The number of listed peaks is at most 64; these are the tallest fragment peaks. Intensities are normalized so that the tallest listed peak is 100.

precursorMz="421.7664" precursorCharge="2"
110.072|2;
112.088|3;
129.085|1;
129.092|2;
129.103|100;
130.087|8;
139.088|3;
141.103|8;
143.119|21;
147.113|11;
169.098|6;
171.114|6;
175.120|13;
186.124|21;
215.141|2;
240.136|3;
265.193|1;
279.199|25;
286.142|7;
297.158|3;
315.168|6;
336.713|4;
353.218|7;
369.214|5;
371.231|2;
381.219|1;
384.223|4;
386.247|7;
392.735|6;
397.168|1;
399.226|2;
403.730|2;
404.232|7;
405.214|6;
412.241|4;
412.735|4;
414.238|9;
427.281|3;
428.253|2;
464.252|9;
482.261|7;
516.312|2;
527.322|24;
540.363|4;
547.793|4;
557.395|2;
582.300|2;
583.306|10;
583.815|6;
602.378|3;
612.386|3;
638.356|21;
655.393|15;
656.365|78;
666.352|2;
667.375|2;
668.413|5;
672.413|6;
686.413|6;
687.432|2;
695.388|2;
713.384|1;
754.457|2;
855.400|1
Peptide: AVDLIRR
Posterior probability: 99%
PTMs: none; Calculated monoisotopic mass: 841.5134 Da; Mass error: +5.8 ppm; Organism: Nitratidesulfovibrio vulgaris; Stretches of unproven order: I5-R6
Matched peaks:
imm R-NH3: 112.088
a2: 143.119
b2: 171.114
y1: 175.120
y4^2: 279.199
b3: 286.142
y5^2: 336.713
a4: 371.231
b4-H2O: 381.219
y6^2: 386.247
b4: 399.226
y3-NH3: 427.281
y4-NH3: 540.363
y4: 557.395
y5-NH3: 655.393
b6: 668.413
y5: 672.413
y6-NH3: 754.457

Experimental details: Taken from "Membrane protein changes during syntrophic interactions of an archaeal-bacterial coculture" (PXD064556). The study's record names Nitratidesulfovibrio vulgaris str. Hildenborough and Methanococcus maripaludis S2. The sample: material: whole cells; medium: CCMA medium, anaerobic, 37 °C; time: stationary phase. Proteolysis was carried out with trypsin. Which instrument and fragmentation? Orbitrap Exploris 480 and HCD.